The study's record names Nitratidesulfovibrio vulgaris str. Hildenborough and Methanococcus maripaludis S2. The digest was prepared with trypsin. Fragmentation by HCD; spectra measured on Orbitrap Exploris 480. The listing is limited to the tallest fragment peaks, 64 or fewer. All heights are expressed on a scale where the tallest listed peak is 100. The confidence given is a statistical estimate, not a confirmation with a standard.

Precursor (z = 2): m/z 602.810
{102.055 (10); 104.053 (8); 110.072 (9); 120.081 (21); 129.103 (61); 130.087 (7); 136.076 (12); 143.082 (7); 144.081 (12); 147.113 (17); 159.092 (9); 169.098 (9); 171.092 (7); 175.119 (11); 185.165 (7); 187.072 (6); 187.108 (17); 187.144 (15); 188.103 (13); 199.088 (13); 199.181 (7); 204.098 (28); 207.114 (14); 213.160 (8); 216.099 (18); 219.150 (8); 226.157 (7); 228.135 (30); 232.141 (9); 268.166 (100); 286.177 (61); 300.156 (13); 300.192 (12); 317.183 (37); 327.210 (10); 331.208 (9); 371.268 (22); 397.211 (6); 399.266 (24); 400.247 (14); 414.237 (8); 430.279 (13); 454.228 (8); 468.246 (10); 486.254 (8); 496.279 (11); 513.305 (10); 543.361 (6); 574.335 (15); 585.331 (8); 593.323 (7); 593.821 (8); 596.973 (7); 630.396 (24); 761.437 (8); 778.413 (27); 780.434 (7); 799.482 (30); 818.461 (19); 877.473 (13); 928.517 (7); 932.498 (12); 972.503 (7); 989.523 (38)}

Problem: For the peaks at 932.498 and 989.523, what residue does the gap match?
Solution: Here the gap is 57.025, a match for glycine (G) with its residue mass of 57.021.

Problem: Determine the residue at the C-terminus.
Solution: That is arginine (R).

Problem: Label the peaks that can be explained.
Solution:
m/z 104.053: immonium M
m/z 175.119: y1
m/z 188.103: a2
m/z 216.099: b2
m/z 232.141: y2
m/z 300.192: int SIV
m/z 331.208: y3
m/z 430.279: y4
m/z 543.361: y5
m/z 630.396: y6
m/z 761.437: y7
m/z 818.461: y8
m/z 932.498: y9
m/z 972.503: y10-17
m/z 989.523: y10

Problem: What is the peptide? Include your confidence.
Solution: NTGNGMSIVVGR
How sure: very high

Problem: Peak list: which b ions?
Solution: b2.

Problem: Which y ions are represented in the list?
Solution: y1, y2, y3, y4, y5, y6, y7, y8, y9 and y10.

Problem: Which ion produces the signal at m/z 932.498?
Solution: Assignment for m/z 932.498: y9, i.e. the last 9 residues (NGMSIVVGR), charge 1+.

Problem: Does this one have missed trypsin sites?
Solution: None were missed.